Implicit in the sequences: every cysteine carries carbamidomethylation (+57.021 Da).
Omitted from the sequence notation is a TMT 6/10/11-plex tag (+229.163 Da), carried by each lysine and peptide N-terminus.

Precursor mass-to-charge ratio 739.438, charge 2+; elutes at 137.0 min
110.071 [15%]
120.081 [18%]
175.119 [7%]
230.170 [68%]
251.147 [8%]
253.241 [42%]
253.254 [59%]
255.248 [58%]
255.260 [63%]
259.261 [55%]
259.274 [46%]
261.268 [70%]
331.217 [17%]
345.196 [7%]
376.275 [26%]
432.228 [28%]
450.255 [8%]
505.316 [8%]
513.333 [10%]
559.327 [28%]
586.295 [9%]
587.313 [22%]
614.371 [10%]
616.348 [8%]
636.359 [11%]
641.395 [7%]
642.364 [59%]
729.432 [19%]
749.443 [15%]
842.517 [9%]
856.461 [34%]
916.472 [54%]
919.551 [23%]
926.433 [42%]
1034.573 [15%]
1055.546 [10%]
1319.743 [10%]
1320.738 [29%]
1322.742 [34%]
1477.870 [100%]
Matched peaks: 230.170 -> tag ion, 331.217 -> b1+, 376.275 -> y1+, 505.316 -> y2+, 559.327 -> b3+, 616.348 -> b4+, 636.359 -> y3+, 729.432 -> b5+, 749.443 -> y4+, 842.517 -> b6+, 919.551 -> y6+, 1034.573 -> y7+, 1477.870 -> prec+
Candidates:
#1 TLDGILMEK	almost certain
Modified residues: only the fixed ones
Formula: C60[13C]8H118N12[15N]2O19S
Backbone bonds with an ion: 8 of 8
Source protein: TM2 domain-containing protein (MGAL_10B004097, A0A8B6C017)
Observed mass: 1476.861 Da
Order not fixed by the main ion series: none

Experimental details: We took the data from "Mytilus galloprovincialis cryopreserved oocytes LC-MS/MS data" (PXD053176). Material from Mytilus galloprovincialis was analysed. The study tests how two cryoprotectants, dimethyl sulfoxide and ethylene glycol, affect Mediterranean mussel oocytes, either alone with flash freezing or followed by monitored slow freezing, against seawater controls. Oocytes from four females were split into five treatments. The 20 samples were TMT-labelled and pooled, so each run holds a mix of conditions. Conditions of this sample: material: oocytes; multiplexed conditions: seawater control, DMSO 1.5 M, ethylene glycol 1.5 M, each cryoprotectant with flash freezing or monitored slow freezing; fraction: 5. Protein digestion was performed with trypsin. Measurements were performed with LTQ Orbitrap Elite as the instrument.